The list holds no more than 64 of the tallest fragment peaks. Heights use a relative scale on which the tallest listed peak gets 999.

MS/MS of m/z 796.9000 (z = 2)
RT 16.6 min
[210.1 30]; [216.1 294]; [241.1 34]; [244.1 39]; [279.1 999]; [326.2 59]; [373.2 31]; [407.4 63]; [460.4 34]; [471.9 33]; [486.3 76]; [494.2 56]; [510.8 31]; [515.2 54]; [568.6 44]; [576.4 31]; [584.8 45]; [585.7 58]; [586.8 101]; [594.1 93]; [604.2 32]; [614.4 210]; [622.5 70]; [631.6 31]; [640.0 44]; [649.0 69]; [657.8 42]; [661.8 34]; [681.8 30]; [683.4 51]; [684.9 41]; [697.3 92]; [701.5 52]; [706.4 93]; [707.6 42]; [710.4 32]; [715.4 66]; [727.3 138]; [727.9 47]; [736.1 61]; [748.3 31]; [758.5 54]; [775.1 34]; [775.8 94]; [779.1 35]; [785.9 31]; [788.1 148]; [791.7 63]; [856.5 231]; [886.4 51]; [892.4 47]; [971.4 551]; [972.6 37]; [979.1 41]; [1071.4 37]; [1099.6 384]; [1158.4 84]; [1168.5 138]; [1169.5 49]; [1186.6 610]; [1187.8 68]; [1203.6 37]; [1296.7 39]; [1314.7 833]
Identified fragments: 279.1 -> y2; 407.4 -> y3; 494.2 -> y4; 622.5 -> y5; 515.2 -> b4; 614.4 -> b5; 727.3 -> b6; 856.5 -> b7; 971.4 -> b8; 1099.6 -> b9; 1186.6 -> b10; 594.1 -> b10++; 1314.7 -> b11; 706.4 -> b12++; 241.1 -> b2-NH3; 710.4 -> b6-NH3; 1168.5 -> b10-H2O; 1296.7 -> b11-H2O; 697.3 -> b12-H2O++; 788.1 -> precursor-H2O++; 972.6 -> b8 isotope
Peptide candidates:
1) TREQVLEDQSKPY (0.99)
PTMs: none
Precursor error: +0.8 ppm
Intensity explained: 68%
Cleavages seen: 9 of 12
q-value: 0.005
Organism: Caenorhabditis elegans

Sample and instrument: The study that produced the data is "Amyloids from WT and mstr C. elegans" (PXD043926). The sample originates from Caenorhabditis elegans. Experimental condition: strain: N2; genotype: wild type; material: whole worms; time: young adult; extract: amyloid enrichment (water-recovered, NaCl-precipitated insoluble fraction). enzyme=trypsin. Peptides were fragmented with HCD and the spectra were recorded on Orbitrap Fusion Lumos. Low-resolution MS/MS; allow 0.5 m/z on fragment masses.